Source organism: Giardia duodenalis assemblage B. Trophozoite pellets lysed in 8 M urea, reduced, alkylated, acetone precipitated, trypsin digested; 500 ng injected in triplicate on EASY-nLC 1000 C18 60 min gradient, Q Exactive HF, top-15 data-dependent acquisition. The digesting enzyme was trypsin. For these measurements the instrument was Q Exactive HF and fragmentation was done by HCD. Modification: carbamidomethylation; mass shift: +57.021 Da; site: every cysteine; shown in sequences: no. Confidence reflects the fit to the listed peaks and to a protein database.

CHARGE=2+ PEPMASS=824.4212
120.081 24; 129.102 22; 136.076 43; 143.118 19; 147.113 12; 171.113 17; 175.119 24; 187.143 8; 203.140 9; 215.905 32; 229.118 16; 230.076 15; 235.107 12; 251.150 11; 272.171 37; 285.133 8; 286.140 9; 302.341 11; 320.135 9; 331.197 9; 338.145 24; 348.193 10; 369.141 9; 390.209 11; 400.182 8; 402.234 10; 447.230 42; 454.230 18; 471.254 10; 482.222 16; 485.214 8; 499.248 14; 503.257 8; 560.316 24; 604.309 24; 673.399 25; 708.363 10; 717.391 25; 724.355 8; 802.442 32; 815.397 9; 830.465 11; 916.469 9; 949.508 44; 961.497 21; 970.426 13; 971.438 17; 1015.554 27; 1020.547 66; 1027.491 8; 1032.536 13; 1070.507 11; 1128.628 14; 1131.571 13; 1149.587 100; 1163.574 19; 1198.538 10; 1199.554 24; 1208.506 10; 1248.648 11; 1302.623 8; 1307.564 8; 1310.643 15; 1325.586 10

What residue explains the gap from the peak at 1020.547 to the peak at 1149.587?
The spacing of 129.040 matches glutamate (E), whose residue mass is 129.043.

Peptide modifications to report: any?
No, none to report.

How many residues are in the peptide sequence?
Number of residues: 16.

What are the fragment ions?
175.119 = y_1 | 390.209 = y_4 | 447.230 = y_5 | 560.316 = y_6 | 673.399 = y_7 | 802.442 = y_8 | 949.508 = y_9 | 1020.547 = y_10 | 1149.587 = y_11 | 1248.648 = y_12 | 171.113 = b_2 | 286.140 = b_3 | 400.182 = b_4 | 499.248 = b_5 | 1131.571 = y_11-H2O | 482.222 = b_5-NH3 | 1070.507 = b_10-H2O | 143.118 = a_2 | 471.254 = a_5 | 229.118 = internal ID | 230.076 = internal DN | 120.081 = immonium F

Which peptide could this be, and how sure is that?
GIDNVEAFELIGGASR (high, 99%)